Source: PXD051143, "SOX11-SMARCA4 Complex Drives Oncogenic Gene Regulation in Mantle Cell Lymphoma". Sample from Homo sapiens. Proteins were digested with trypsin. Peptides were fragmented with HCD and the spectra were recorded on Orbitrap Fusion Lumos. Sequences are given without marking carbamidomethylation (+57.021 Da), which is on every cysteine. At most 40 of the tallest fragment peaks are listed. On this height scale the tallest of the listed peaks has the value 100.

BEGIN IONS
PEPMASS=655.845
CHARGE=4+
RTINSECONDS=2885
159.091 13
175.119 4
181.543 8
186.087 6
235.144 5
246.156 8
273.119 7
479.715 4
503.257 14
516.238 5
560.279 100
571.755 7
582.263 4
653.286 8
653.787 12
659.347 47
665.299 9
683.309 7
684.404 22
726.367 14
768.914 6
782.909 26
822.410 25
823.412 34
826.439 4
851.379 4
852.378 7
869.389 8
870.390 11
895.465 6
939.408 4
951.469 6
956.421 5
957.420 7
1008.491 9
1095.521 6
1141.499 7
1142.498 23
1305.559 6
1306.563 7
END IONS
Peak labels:
* 782.909 = b14^2
* 684.404 = y6
* 726.367 = b13^2
* 895.465 = b16^2
* 175.119 = y1
Peptide call: VTDHATTALLHYQLPQM[Oxidation]PDVVVR
How sure: 60%
Probable second peptide in the scan: NAHSATTWSGQYVGGAEAR [z=3] - b2 186.087, y2 246.156, y5 503.257, y6 560.279, b6 582.263, y7 659.347, b7 683.309, y8 822.410, b8 869.389, b9 956.421, b11 1141.499